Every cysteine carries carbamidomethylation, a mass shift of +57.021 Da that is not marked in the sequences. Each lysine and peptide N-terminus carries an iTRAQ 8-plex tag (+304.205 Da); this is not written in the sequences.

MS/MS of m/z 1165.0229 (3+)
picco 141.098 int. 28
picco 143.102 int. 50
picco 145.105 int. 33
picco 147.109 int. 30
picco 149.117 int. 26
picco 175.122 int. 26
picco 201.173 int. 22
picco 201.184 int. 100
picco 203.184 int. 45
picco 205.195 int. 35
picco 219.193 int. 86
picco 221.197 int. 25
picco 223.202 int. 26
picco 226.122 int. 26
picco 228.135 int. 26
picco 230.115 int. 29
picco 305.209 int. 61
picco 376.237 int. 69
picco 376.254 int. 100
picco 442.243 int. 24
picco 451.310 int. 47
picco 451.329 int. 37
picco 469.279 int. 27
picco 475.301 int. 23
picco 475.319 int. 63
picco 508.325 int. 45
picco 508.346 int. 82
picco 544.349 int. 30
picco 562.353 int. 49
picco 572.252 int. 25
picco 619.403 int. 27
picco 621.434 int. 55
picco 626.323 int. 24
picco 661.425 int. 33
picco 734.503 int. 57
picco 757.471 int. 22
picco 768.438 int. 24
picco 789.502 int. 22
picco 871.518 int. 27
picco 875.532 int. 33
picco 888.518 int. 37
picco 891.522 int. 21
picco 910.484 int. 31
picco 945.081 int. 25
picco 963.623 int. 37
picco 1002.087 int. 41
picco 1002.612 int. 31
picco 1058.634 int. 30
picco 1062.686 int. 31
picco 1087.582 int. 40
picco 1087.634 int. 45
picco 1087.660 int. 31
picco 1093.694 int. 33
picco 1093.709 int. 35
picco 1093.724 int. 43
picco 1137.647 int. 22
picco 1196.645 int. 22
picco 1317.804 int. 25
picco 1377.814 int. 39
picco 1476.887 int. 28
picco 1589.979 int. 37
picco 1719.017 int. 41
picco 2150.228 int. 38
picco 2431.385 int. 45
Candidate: AVSVKPQTGIEGLNIAEDVTQLIGK
Confidence in the match: secure
Mods: only the fixed ones | Formula: C134[13C]21H266N39[15N]3O47 | Theoretical neutral mass: 3492.0331 Da | Precursor error: +3.9 ppm | Share of listed intensity explained: 39% | Bond coverage: 18 of 24 | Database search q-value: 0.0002 | From protein: Cysteine synthase (Ahy_B03g063103, A0A444ZW85) | Location: 61-85 | Protein's organism: Arachis hypogaea | Measured neutral mass: 3492.047 Da | Stretches of unproven order: P6-G9, A16-D18, T20-Q21
What each peak is: 376.254 b1; 508.346 y2; 475.319 b2; 734.503 y4; 621.434 y3; 562.353 b3; 451.310 y1; 2431.385 b18; 1093.724 b5; 1719.017 b11; 1002.087 b14++; 1377.814 y10; 1589.979 b10; 888.518 b12++; 963.623 y6; 661.425 b4; 1062.686 y7; 1058.634 b15++; 544.349 b3-H2O; 1476.887 b9; 945.081 b13++

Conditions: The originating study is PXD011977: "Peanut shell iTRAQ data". The sample comes from Arachis hypogaea. The protease here was trypsin. Instrument: TripleTOF 5600.